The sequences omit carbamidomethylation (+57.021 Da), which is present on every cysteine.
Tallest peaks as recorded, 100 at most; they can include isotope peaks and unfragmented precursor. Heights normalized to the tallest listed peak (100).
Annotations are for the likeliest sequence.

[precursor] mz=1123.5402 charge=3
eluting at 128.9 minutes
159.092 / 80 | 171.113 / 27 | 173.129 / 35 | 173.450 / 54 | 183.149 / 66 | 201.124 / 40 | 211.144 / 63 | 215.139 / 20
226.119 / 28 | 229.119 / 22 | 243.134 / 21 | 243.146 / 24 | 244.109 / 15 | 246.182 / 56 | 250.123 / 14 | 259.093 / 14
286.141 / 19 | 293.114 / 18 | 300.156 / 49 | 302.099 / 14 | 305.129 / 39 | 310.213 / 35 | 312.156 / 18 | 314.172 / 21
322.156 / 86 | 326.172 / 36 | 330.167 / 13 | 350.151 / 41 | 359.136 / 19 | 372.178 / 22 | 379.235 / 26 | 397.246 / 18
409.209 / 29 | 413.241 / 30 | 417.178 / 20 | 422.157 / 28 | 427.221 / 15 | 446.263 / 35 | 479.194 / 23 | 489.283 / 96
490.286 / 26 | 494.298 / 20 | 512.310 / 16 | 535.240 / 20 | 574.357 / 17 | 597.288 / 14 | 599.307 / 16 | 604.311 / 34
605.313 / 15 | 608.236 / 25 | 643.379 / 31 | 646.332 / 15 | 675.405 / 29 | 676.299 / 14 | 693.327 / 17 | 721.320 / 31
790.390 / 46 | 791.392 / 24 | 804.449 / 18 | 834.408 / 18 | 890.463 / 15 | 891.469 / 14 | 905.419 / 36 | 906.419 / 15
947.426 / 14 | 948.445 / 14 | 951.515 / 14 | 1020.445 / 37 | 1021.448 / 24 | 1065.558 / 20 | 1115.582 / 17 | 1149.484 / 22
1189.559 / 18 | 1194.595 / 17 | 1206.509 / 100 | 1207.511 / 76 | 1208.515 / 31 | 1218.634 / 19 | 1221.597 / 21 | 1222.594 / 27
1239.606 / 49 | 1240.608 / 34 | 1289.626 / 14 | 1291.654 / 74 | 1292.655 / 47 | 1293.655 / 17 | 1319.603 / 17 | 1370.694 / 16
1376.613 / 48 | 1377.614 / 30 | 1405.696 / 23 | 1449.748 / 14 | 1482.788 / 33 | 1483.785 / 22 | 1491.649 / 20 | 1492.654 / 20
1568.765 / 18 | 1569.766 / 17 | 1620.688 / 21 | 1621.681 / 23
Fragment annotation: 159.092 is immonium W, 246.182 is y2, 286.141 is int(DGL), 302.099 is int(EDG), 310.213 is int(PIV), 312.156 is int(SIE-H2O), 322.156 is a2, 330.167 is int(SIE), 350.151 is b2, 359.136 is int(WDG), 372.178 is int(EEL), 397.246 is int(PIVS), 422.157 is int(YEE), 479.194 is b3, 489.283 is y4, 490.286 is y4 13C, 535.240 is int(YEEL), 604.311 is y5, 605.313 is y5 13C, 608.236 is b4, 693.327 is a5, 721.320 is b5, 790.390 is y6, 791.392 is y6 13C, 834.408 is b6, 905.419 is y7, 906.419 is y7 13C, 948.445 is b7, 1020.445 is y8, 1021.448 is y8 13C, 1149.484 is y9, 1206.509 is y10, 1207.511 is y10 13C, 1208.515 is y10 13C2, 1221.597 is b9-H2O, 1222.594 is b9-H2O 13C, 1239.606 is b9, 1240.608 is b9 13C, 1319.603 is y11, 1376.613 is y12, 1377.614 is y12 13C, 1449.748 is b11, 1491.649 is y13, 1492.654 is y13 13C, 1620.688 is y14, 1621.681 is y14 13C
Peptide candidates:
1. WYEELINKYPIVSIEDGLGEDDWDGWVK (confident)
Mods: none
Theoretical neutral mass: 3367.5925 Da
Precursor mass error: +1.9 ppm
Bond coverage: 20 of 27
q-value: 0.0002
Source protein: Enolase (eno, Q8RI55)
Residues the ladder does not order: W1-Y2, K8-Y9, P10-I11, V12-I14, G25-W26, V27-K28
Looks chimeric with: VAELVDEGTWYPLNTLYNPEDFETGTGIVK, charge 3, m/z 1124.22; its peaks: 171.113 is b2, 300.156 is b3, 413.241 is b4, 512.310 is b5, 574.357 is y6, 675.405 is y7, 804.449 is y8, 951.515 is y9

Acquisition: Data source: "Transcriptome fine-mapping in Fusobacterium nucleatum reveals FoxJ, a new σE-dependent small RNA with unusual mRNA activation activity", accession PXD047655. The sample was taken from Fusobacterium nucleatum subsp. nucleatum ATCC 23726. Experimental condition: strain: ATCC 23726; material: cells; genome: NZ_CP028109.1. The sample was digested using trypsin. Acquisition: HCD on Orbitrap Fusion.